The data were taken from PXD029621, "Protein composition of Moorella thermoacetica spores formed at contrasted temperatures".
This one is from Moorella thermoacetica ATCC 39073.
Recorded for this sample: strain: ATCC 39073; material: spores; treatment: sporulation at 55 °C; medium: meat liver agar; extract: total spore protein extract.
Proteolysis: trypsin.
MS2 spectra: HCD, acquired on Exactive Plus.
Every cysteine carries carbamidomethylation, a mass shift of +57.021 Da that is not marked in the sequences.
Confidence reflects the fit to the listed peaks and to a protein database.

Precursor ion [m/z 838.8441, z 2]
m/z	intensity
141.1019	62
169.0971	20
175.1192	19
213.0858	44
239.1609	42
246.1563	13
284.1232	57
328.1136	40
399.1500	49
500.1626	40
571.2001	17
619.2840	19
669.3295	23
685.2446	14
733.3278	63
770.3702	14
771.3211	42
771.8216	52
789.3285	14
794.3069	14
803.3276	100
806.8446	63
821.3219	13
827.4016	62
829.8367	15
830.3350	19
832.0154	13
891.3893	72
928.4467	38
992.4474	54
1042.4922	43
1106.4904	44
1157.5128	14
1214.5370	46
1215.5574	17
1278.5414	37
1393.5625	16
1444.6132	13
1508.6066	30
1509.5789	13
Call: APDDGDNTGTGGPEM(+15.99)AR
Probability correct: 0.99
Mods: oxidation on M15; Molecular formula: C64H101N21O30S; Calculated mass: 1675.6744 Da; Error: -0.4 ppm; Measured neutral mass: 1675.674 Da; Residues whose order the peaks leave open: G5-D6, G9-T10, P13-M15
Ion assignments: 141.1019 a(2) | 169.0971 b(2) | 175.1192 y(1) | 213.0858 internal-PD | 246.1563 y(2) | 284.1232 b(3) | 328.1136 internal-PDD | 399.1500 b(4) | 500.1626 internal-PDDGD | 571.2001 b(6) | 619.2840 y(5) | 669.3295 y(7)-CH4SO | 685.2446 b(7) | 733.3278 y(7) | 803.3276 y(16)++ | 806.8446 parent-CH4SO++ | 827.4016 y(9)-CH4SO | 829.8367 parent-H2O++ | 830.3350 parent-NH3++ | 891.3893 y(9) | 928.4467 y(10)-CH4SO | 992.4474 y(10) | 1042.4922 y(11)-CH4SO | 1106.4904 y(11) | 1157.5128 y(12)-CH4SO | 1214.5370 y(13)-CH4SO | 1278.5414 y(13) | 1393.5625 y(14) | 1508.6066 y(15)